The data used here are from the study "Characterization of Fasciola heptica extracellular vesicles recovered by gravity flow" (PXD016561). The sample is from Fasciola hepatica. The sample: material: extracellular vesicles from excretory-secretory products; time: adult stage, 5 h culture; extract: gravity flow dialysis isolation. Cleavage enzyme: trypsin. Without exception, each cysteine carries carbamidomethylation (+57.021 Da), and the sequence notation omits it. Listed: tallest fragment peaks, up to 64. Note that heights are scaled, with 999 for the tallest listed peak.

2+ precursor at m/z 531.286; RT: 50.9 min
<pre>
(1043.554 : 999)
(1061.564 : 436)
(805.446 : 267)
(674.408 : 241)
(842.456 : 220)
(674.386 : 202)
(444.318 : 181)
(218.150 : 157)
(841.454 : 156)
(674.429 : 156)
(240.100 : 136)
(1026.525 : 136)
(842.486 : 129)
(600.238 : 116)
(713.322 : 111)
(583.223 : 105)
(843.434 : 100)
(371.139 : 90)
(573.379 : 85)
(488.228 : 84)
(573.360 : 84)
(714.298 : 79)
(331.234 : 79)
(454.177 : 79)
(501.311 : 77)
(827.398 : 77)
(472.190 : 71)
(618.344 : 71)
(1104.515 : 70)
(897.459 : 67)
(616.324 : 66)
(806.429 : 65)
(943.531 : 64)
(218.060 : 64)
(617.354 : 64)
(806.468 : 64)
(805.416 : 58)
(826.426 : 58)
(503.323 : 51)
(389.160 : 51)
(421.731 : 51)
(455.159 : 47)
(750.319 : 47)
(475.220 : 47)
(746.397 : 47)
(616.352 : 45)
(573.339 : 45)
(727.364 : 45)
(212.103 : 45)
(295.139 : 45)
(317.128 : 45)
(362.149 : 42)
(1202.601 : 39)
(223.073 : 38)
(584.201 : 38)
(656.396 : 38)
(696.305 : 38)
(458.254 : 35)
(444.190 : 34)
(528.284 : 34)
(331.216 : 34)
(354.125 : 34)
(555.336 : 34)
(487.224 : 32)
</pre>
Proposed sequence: QQMTELIAK (almost certain, 99%)
Calculated mass: 1060.5587 Da; Protein match: EF-hand domain-containing protein (D915_004835, A0A4E0RB20); Organism: Fasciola hepatica; Residues whose order the peaks leave open: A8-K9
Labelled peaks: 1061.564 is precursor, 805.446 is y7, 674.408 is y6, 444.318 is y4, 218.150 is y2, 240.100 is b2-NH3, 600.238 is b5-H2O, 713.322 is b6-H2O, 371.139 is b3-NH3, 573.360 is y5, 331.234 is y3, 827.398 is b7-NH3, 472.190 is b4-NH3, 475.220 is int. MTEL, 656.396 is y6-H2O, 458.254 is y8-H2O(2+)